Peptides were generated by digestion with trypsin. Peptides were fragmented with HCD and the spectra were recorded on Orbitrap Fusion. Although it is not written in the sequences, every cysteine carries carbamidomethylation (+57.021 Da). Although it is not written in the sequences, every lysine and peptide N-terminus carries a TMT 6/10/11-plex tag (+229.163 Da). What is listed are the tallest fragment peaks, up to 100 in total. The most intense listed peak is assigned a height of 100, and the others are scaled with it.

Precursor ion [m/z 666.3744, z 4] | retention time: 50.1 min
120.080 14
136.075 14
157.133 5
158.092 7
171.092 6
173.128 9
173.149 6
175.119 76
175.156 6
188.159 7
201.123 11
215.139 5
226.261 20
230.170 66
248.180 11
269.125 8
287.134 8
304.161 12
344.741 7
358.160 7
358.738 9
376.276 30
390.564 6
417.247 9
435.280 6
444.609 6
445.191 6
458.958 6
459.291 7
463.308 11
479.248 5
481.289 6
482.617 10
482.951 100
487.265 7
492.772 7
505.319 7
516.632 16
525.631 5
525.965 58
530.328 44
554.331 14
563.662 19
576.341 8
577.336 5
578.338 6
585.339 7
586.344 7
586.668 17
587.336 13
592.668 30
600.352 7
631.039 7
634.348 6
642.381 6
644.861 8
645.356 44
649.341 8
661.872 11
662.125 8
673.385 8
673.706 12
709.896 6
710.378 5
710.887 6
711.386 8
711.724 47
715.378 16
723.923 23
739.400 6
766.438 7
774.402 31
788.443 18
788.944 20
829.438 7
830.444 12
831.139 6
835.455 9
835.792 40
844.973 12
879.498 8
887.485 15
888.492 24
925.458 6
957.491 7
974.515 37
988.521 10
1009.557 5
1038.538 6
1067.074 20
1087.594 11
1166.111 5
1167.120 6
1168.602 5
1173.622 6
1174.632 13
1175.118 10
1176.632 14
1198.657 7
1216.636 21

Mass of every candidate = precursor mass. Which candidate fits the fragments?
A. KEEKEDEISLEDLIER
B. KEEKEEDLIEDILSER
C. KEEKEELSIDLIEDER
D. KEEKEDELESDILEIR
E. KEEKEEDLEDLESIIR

A, that is, KEEKEDEISLEDLIER. Count of matched b and y ions: 25 for A, 11 for B, 7 for C, 17 for D and 10 for E.

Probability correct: 0.99
Interpreted peaks: 482.951 [b6^3], 175.119 [y1], 230.170 [whole tag], 525.965 [b7^3], 711.724 [b12^3], 530.328 [y4], 645.356 [y5], 974.515 [y8], 774.402 [y6], 592.668 [b9^3], 888.492 [b9^2], 723.923 [b6^2], 1216.636 [y10], 1067.074 [b12^2], 788.944 [b7^2 isotope], 563.662 [b8^3], 788.443 [b7^2], 887.485 [y7], 844.973 [b8^2], 304.161 [y2], 1087.594 [y9], 661.872 [prec-H2O^4], 201.123 [internal IS], 173.128 [internal IS-CO], 358.738 [b2^2], 417.247 [y3], 662.125 [prec-NH3^4], 287.134 [y2-NH3], 879.498 [b9-H2O^2], 673.385 [b11^3], 158.092 [y1-NH3], 957.491 [y8-NH3], 358.160 [internal DEI], 1038.538 [y15^2], 444.609 [b5^3], 445.191 [internal DEIS], 1009.557 [b11^2], 479.248 [y8-NH3^2]